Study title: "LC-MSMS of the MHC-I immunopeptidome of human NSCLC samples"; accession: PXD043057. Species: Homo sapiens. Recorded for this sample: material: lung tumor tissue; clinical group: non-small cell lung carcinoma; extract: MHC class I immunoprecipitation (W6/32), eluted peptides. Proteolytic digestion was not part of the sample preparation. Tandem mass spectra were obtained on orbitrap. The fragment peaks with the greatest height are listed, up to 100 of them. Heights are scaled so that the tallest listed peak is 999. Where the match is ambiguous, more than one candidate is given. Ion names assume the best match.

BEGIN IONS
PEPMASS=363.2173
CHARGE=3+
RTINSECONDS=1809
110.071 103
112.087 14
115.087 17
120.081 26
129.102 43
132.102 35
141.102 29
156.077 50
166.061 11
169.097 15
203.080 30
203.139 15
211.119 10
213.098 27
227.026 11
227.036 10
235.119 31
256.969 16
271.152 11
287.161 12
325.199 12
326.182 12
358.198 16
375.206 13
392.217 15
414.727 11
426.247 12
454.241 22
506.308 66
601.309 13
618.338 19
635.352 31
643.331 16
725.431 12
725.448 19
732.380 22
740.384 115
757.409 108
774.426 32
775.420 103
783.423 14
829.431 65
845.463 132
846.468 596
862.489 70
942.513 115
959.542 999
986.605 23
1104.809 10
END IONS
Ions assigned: immonium R-NH3 at 112.09 | immonium F at 120.08 | y1 at 132.10 | int(PA-CO) at 141.10 | int(PA) at 169.10 | y2 at 203.14 | int(PAR) at 325.20 | int(PARE) at 454.24 | y4 at 506.31 | int(PAREF) at 601.31 | y5 at 635.35 | int(PAREFR) at 757.41 | y6-NH3 at 774.43 | y7-NH3 at 845.46 | y7 at 862.49 | y8-NH3 at 942.51 | y8 at 959.54
Sequences that fit:
- KPAREFRAL [confident]
Bonds covered: 6 of 8 | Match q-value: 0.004 | Organism: Homo sapiens | Precursor neutral mass: 1086.630 Da